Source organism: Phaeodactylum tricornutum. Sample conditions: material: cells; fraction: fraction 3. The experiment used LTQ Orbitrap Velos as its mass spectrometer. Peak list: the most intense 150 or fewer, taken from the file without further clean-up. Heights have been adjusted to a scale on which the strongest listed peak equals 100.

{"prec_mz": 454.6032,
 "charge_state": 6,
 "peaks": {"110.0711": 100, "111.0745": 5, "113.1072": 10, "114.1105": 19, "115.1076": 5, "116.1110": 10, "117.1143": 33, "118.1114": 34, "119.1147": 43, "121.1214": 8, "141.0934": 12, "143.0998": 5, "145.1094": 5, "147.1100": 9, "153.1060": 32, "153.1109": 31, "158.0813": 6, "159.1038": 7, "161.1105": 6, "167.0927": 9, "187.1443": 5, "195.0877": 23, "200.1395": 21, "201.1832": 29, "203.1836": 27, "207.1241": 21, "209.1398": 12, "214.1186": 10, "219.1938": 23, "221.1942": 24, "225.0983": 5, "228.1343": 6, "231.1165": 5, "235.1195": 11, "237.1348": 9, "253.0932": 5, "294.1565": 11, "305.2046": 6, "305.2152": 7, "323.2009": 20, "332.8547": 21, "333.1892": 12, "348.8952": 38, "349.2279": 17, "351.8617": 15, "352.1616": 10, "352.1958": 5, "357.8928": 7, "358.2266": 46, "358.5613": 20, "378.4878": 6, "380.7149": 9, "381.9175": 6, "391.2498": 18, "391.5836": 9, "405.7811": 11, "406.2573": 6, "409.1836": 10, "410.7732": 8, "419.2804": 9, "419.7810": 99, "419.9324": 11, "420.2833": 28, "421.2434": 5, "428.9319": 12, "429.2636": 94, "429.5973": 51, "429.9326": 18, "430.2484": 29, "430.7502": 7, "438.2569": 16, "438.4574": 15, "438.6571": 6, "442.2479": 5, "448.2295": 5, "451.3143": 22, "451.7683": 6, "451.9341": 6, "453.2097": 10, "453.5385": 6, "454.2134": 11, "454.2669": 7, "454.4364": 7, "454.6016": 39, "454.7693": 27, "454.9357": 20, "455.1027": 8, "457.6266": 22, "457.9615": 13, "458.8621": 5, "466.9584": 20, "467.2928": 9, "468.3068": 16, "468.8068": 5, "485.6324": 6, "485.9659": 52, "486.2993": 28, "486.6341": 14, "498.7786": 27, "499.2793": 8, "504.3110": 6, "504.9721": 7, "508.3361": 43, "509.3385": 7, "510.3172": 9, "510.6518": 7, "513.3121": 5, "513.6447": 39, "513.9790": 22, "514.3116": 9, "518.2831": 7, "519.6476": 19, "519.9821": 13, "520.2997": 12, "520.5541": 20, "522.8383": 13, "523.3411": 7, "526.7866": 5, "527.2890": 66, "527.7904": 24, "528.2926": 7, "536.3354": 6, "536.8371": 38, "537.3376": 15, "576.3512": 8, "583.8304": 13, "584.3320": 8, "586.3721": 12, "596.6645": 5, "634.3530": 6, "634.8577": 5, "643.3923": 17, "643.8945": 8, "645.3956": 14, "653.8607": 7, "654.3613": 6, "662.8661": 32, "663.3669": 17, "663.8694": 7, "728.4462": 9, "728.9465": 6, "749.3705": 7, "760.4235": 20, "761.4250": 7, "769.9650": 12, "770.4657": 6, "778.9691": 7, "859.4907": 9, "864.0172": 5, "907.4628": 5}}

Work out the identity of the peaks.
- y1, 451.31
- y2, 508.34
- y3, 645.40
- y3^2+, 323.20
- y4, 760.42
- y4^2+, 380.71
- y5, 859.49
- y5^2+, 430.25
- y6^2+, 498.78
- y6^3+, 332.85
- y7^2+, 527.29
- y7^3+, 351.86
- y8^2+, 583.83
- y9^2+, 634.35
- y10^2+, 662.87
- y10^3+, 442.25
- y14^3+, 596.66
- b1, 406.26
- b2^2+, 419.78
- b3^2+, 468.31
- b4^2+, 536.84
- b4^3+, 358.23
- b5^2+, 586.37
- b5^3+, 391.25
- b6^2+, 643.39
- b6^3+, 429.26
- b7^3+, 466.96
- b8^2+, 728.45
- b8^3+, 485.97
- b9^2+, 778.97
- b9^3+, 519.65
- b11^2+, 864.02
- b11^3+, 576.35
- y5-18^2+, 421.24
- y7-18^2+, 518.28
- y10-18^2+, 653.86
- b2-18^2+, 410.77
- b9-18^2+, 769.97
- precursor-17^6+, 451.77
- precursor^6+, 454.60
- internal GH-28, 167.09
- internal GH, 195.09
- internal NI-28, 200.14
- internal PH-28, 207.12
- internal HV-28, 209.14
- internal VN, 214.12
- internal DH-28, 225.10
- internal NI, 228.13
- internal PH, 235.12
- internal HV, 237.13
- internal DH, 253.09
- internal GHV, 294.16
- internal HVD, 352.16
- internal GHVD, 409.18
- internal PHVN, 448.23
- H immonium, 110.07
- whole tag, 305.22
- tag reporter, 113.11
- tag reporter, 114.11
- tag reporter, 115.11
- tag reporter, 116.11
- tag reporter, 117.11
- tag reporter, 118.11
- tag reporter, 119.11
- tag reporter, 121.12
- H immonium M+1, 111.07
- y6^3+ M+1, 333.19
- y7^3+ M+1, 352.20
- b4^3+ M+1, 358.56
- b5^3+ M+1, 391.58
- b2^2+ M+1, 420.28
- b6^3+ M+1, 429.60
- b6^3+ M+2, 429.93
- y5^2+ M+1, 430.75
- precursor-17^6+ M+1, 451.93
- precursor^6+ M+1, 454.77
- precursor^6+ M+2, 454.94
- precursor^6+ M+3, 455.10
- b7^3+ M+1, 467.29
- b3^2+ M+1, 468.81
- b8^3+ M+1, 486.30
- b8^3+ M+2, 486.63
- y6^2+ M+1, 499.28
- y2 M+1, 509.34
- b9^3+ M+1, 519.98
- y7^2+ M+1, 527.79
- y7^2+ M+2, 528.29
- b4^2+ M+1, 537.34
- y8^2+ M+1, 584.33
- y9^2+ M+1, 634.86
- b6^2+ M+1, 643.89
- y10-18^2+ M+1, 654.36
- y10^2+ M+1, 663.37
- y10^2+ M+2, 663.87
- b8^2+ M+1, 728.95
- y4 M+1, 761.43
- b9-18^2+ M+1, 770.47

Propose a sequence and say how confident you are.
[iTRAQ8plex]-TK[iTRAQ8plex]PHVNIGTIGHVDHGK[iTRAQ8plex] (confident)

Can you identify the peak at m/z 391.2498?
m/z 391.2498 is due to b5^3+, that is, the first 5 residues (TKPHV), charge 3+.

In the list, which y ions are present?
y1, y2, y3, y4, y5, y6, y7, y8, y9, y10 and y14.